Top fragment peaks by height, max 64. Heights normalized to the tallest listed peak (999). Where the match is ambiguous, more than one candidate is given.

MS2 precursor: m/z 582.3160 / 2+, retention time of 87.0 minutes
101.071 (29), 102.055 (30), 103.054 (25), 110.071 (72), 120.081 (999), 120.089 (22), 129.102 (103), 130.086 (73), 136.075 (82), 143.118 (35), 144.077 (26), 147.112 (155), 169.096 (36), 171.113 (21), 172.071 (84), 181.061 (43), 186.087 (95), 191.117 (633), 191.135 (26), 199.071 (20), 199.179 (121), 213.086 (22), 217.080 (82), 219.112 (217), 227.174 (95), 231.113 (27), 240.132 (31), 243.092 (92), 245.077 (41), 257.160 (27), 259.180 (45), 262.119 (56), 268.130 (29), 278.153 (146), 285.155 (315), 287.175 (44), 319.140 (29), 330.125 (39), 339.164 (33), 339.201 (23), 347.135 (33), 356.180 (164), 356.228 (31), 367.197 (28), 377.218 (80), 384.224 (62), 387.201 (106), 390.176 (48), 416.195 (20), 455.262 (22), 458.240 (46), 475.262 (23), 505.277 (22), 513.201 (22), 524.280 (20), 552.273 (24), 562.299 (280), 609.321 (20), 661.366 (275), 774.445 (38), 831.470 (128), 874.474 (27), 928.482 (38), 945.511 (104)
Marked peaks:
ion	m/z
y(1) +K	147.11
y(2) +M	278.15
y(3) +V	377.22
y(4) +Q	505.28
y(5) +G	562.30
y(6) +V	661.37
y(7) +L	774.45
y(8) +G	831.47
y(9) +N	945.51
b(2) +AF	219.11
b(4) +NG	390.18
y(1)-H2O	129.10
y(1)-NH3	130.09
y(9)-NH3	928.48
a(2)	191.12
int(GL-CO)	143.12
int(NG-CO)	144.08
int(GL)	171.11
int(NG)	172.07
int(GQ)	186.09
int(VM)	231.11
int(FN)	262.12
int(NGL)	285.16
int(FNG)	319.14
int(NGLV)	384.22
int(GQVM)	416.20
Imm-Q	101.07
Imm-F	120.08
Shortlist:
  AFNGLVGQVMK	high, 99%
Mass error: +0.5 ppm | Share of listed intensity explained: 72% | Measured neutral mass: 1162.617 Da | Order not fixed by the main ion series: A1-F2

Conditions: Cleavage enzyme: trypsin. These are HCD spectra acquired on Q Exactive.